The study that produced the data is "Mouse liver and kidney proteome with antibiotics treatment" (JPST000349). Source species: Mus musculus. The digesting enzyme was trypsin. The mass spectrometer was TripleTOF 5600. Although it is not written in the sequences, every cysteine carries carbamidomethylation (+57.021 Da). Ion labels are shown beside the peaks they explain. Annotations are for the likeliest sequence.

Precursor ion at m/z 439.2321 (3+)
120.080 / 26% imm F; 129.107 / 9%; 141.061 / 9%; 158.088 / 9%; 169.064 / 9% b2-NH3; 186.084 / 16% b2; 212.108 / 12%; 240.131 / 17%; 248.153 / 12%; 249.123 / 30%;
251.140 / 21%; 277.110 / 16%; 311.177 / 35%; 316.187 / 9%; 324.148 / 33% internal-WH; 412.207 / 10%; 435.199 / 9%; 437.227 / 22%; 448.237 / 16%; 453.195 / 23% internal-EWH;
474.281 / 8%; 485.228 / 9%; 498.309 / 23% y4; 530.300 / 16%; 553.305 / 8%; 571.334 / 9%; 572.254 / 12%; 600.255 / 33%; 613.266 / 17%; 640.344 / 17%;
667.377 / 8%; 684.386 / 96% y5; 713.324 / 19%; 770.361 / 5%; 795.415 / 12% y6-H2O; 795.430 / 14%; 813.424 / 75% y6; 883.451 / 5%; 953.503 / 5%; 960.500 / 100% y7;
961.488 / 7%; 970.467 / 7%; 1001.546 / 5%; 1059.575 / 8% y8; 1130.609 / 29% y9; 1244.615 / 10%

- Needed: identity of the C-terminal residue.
  Lysine (K).

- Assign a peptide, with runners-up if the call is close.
  ANAVFEWHITK
Estimated confidence: secure
Also possible: none

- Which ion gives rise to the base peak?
  m/z 960.500 corresponds to y7, i.e. the last 7 residues (FEWHITK), charge 1+.

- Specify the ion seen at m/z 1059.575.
  m/z 1059.575 represents y8, namely the last 8 residues (VFEWHITK), charge 1+.

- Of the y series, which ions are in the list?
  y4, y5, y6, y7, y8 and y9.

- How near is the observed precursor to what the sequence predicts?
  We calculate m/z 439.2313, so the error is +1.8 ppm.